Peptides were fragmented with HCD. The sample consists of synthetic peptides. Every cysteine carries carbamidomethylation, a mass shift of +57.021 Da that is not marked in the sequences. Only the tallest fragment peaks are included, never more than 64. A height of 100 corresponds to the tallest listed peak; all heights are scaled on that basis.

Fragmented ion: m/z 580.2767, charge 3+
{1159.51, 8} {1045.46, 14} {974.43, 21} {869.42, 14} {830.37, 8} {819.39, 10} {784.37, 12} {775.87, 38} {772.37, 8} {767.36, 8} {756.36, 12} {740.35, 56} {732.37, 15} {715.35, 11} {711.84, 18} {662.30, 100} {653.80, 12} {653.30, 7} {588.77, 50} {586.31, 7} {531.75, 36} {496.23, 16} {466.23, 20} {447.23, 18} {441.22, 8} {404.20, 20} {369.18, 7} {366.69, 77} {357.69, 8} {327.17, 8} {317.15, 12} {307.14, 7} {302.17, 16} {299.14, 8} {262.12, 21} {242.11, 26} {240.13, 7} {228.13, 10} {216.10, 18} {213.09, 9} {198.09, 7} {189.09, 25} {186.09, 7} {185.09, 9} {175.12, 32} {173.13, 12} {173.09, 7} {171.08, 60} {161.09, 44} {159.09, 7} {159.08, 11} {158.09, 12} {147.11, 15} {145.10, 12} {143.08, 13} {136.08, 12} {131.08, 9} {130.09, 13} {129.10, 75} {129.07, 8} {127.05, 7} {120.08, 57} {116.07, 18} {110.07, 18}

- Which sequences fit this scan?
  TSAGVFNAGSDERANSR
Reliability: near certain, 99%

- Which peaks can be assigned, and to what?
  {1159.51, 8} [y11-NH3] {1045.46, 14} [y10-NH3] {974.43, 21} [y9-NH3] {869.42, 14} [unknown] {830.37, 8} [y7-NH3] {819.39, 10} [y16 2+] {784.37, 12} [unknown] {775.87, 38} [y15 2+] {772.37, 8} [unknown] {767.36, 8} [y15-NH3 2+] {756.36, 12} [unknown] {740.35, 56} [y14 2+] {732.37, 15} [y6] {715.35, 11} [y6-NH3] {711.84, 18} [y13 2+] {662.30, 100} [y12 2+] {653.80, 12} [unknown] {653.30, 7} [y12-H2O 2+] {588.77, 50} [y11 2+] {586.31, 7} [unknown] {531.75, 36} [y10 2+] {496.23, 16} [y9 2+] {466.23, 20} [unknown] {447.23, 18} [y4] {441.22, 8} [unknown] {404.20, 20} [unknown] {369.18, 7} [unknown] {366.69, 77} [y6 2+] {357.69, 8} [y6-H2O 2+] {327.17, 8} [unknown] {317.15, 12} [b4] {307.14, 7} [unknown] {302.17, 16} [y5 2+] {299.14, 8} [b4-H2O] {262.12, 21} [int(FN)] {242.11, 26} [b3-H2O] {240.13, 7} [unknown] {228.13, 10} [int(AGV)] {216.10, 18} [int(SAG)] {213.09, 9} [unknown] {198.09, 7} [int(SAG-H2O)] {189.09, 25} [b2] {186.09, 7} [int(NA)] {185.09, 9} [unknown] {175.12, 32} [y1] {173.13, 12} [unknown] {173.09, 7} [unknown] {171.08, 60} [b2-H2O] {161.09, 44} [a2] {159.09, 7} [unknown] {159.08, 11} [int(SA)] {158.09, 12} [y1-NH3] {147.11, 15} [unknown] {145.10, 12} [unknown] {143.08, 13} [unknown] {136.08, 12} [unknown] {131.08, 9} [int(SA-CO)] {130.09, 13} [unknown] {129.10, 75} [unknown] {129.07, 8} [int(AG)] {127.05, 7} [unknown] {120.08, 57} [immonium F] {116.07, 18} [unknown] {110.07, 18} [unknown]

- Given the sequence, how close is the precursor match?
  Computed m/z 580.2750, giving +3.0 ppm error.

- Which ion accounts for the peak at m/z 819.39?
  That peak, m/z 819.39, is y16 2+: the last 16 residues (SAGVFNAGSDERANSR), charge 2+.

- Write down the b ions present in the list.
  b2 and b4.